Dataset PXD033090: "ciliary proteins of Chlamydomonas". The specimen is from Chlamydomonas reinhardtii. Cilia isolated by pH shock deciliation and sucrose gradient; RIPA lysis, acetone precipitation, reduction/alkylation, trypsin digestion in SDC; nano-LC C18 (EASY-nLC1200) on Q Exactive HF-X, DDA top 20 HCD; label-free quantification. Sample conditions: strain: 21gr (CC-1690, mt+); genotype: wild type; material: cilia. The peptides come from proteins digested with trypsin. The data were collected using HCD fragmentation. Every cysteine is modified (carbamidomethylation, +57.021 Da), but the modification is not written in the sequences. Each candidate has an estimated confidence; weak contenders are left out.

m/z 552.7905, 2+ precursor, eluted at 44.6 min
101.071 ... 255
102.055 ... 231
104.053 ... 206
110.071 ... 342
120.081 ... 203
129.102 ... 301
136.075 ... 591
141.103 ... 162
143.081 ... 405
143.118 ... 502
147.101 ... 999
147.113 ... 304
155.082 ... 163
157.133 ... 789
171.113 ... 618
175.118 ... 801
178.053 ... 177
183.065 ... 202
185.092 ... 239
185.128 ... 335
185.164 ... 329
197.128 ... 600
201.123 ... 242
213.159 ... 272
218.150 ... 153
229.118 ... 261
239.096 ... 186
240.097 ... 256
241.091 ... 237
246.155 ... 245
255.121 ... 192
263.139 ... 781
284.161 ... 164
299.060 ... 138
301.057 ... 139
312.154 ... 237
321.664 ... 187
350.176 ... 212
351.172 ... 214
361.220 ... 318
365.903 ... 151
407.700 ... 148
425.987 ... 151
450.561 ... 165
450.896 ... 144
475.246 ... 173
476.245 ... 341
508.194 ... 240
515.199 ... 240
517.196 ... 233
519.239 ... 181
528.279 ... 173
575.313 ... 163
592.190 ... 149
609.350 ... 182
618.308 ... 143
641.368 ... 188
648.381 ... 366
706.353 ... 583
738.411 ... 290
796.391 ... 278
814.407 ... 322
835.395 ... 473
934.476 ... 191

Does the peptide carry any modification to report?
No, none.

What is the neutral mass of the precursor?
The neutral mass is 1103.566 Da, from (m/z − 1.00728) × 2.

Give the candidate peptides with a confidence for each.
{"VAVEMVTEAR": "near certain, 99%"}

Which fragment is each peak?
imm(E) 102.06, imm(M) 104.05, a2 143.12, b2 171.11, y1 175.12, y2 246.16, y4 476.25, y5 575.31, y6 706.35, y7 835.40